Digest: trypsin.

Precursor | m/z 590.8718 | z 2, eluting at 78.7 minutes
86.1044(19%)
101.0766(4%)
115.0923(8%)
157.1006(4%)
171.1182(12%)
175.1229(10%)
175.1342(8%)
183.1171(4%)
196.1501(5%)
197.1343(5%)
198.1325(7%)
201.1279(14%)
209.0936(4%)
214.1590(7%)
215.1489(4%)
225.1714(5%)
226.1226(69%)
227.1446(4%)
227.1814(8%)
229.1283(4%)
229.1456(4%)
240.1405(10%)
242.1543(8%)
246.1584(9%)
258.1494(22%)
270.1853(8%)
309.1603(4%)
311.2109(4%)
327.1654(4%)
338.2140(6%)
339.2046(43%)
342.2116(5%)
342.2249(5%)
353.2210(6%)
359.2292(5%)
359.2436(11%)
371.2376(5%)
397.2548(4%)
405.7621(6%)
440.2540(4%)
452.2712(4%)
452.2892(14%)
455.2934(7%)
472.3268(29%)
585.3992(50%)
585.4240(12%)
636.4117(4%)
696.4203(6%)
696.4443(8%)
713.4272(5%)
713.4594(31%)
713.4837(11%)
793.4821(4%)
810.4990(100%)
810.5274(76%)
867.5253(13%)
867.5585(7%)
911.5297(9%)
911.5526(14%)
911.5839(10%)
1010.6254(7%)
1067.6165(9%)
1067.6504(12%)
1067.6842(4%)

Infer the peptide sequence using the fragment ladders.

For the precursor at m/z 590.8718 in charge state 2+, the neutral mass is 1179.729 Da.

y series read C-terminus first; origin at water plus a proton (19.018):
y1 175.1229: +156.1051 = R
y2 246.1584: +71.0355 = A
y3 359.2436: +113.0852 = L/I
y4 472.3268: +113.0832 = L/I
y5 585.3992: +113.0724 = L/I
y6 713.4594: +128.0602 = Q
y7 810.5274: +97.0680 = P
y9 1010.6254: +200.0980 = tentatively A + E, or L/I + S, or T + V, order unknown
y10 1067.6504: +57.0250 = G
From the final y ion to the full peptide (MH+): 113.09 = L/I

With a proton (1.007) as the starting point, the b ladder from the N-terminus reads:
b2 171.1182: +170.1109 = tentatively A + V, or G + L/I, order unknown
b3 270.1853: +99.0671 = V
b4 371.2376: +101.0523 = T

The matched sequence, LGVTPQIILAR, has a theoretical mass of 1179.734 Da. These steps cannot tell L from I.

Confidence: confident
Fragment assignments: b(2)+ (171.1182), y(1)+ (175.1229), y(2)-NH3+ (229.1283), internal GVT-H2O (240.1405), y(2)+ (246.1584), internal GVT (258.1494), b(3)+ (270.1853), internal TPQ-H2O (309.1603), internal TPQ (327.1654), internal PQI (339.2046), y(3)-NH3+ (342.2116), b(4)-H2O+ (353.2210), y(3)+ (359.2436), b(4)+ (371.2376), y(7)-NH3++ (397.2548), y(7)++ (405.7621), internal TPQI (440.2540), internal PQII (452.2892), y(4)-NH3+ (455.2934), y(4)+ (472.3268), y(5)+ (585.3992), internal PQIILA (636.4117), y(6)-NH3+ (696.4443), y(6)+ (713.4594), y(7)-NH3+ (793.4821), y(7)+ (810.5274), y(8)+ (911.5526), y(9)+ (1010.6254), y(10)+ (1067.6504)